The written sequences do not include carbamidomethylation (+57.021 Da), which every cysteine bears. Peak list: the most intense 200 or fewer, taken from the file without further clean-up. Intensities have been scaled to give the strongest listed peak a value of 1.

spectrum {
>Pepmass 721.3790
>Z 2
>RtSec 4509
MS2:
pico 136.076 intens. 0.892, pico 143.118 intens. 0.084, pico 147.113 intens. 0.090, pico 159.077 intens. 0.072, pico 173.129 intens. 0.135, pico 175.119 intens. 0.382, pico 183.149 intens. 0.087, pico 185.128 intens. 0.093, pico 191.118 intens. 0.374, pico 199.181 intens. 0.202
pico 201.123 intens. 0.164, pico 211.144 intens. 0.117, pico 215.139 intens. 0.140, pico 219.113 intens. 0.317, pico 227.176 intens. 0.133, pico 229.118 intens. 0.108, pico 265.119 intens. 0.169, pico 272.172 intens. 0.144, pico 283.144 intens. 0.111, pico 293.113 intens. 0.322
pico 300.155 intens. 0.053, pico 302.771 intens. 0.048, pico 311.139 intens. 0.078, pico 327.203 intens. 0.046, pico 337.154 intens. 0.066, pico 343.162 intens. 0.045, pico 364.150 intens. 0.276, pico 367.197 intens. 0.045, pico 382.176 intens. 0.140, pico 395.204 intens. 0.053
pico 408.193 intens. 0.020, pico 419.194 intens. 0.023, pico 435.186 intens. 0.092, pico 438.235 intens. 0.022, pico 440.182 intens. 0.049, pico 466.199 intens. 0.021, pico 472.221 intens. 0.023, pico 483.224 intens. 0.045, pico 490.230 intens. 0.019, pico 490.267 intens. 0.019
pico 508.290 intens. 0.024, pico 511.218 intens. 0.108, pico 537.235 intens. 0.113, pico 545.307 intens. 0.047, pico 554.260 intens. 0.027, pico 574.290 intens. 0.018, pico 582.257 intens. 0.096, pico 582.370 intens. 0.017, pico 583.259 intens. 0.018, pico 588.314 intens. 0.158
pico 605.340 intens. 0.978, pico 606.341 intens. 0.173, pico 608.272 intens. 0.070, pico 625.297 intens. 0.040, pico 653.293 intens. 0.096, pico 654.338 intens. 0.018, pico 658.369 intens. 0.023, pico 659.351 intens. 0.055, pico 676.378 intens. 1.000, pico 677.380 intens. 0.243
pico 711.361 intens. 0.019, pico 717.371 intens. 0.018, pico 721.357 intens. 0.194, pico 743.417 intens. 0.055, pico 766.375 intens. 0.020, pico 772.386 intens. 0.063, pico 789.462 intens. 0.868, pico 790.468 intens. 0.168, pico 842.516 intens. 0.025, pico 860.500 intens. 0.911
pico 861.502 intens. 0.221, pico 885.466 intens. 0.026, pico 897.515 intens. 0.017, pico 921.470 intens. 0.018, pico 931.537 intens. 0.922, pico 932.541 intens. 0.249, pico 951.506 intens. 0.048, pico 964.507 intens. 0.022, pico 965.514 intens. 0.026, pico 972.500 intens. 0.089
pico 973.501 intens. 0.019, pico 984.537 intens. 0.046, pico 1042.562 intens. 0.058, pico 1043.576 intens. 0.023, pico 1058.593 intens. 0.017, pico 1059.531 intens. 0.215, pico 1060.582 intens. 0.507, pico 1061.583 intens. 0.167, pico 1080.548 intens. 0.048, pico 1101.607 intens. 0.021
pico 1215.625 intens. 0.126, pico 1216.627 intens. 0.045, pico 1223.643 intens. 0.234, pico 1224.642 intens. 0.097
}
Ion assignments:
mz,ion
136.076,immonium Y
175.119,y1
183.149,internal-PL-CO
185.128,internal-AL
191.118,a2
211.144,internal-PL
219.113,b2
265.119,internal-YE-CO
283.144,internal-FY-CO
293.113,internal-YE
311.139,internal-FY
327.203,internal-AALA
364.150,internal-YEA
382.176,b3
395.204,y3
435.186,internal-YEAA
440.182,internal-FYE
483.224,a4
508.290,y4
511.218,b4
554.260,a5
582.257,b5
583.259,b5 isotope
588.314,y5-NH3
605.340,y5
606.341,y5 isotope
625.297,a6
653.293,b6
659.351,y6-NH3
676.378,y6
677.380,y6 isotope
766.375,b7
789.462,y7
790.468,y7 isotope
860.500,y8
861.502,y8 isotope
931.537,y9
932.541,y9 isotope
1042.562,y10-H2O
1060.582,y10
1061.583,y10 isotope
1223.643,y11
1224.642,y11 isotope
Interpretation: AFYEAALAPLGYR
Assignment confidence: 99%
Could also be: nothing close
Chemical formula: C69H100N16O18
Precursor mass error: +2.3 ppm
Intensity explained: 78%
Bonds covered: 10 of 12
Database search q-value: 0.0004
Neutral mass: 1440.743 Da
Order not fixed by the main ion series: A1-F2, G11-Y12

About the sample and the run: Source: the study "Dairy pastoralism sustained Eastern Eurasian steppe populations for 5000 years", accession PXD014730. Sample conditions: organism: Homo sapiens (ancient); material: dental calculus; extract: demineralized, SP3 protein extraction. The proteins underwent trypsin digestion. Spectrometer: Q Exactive.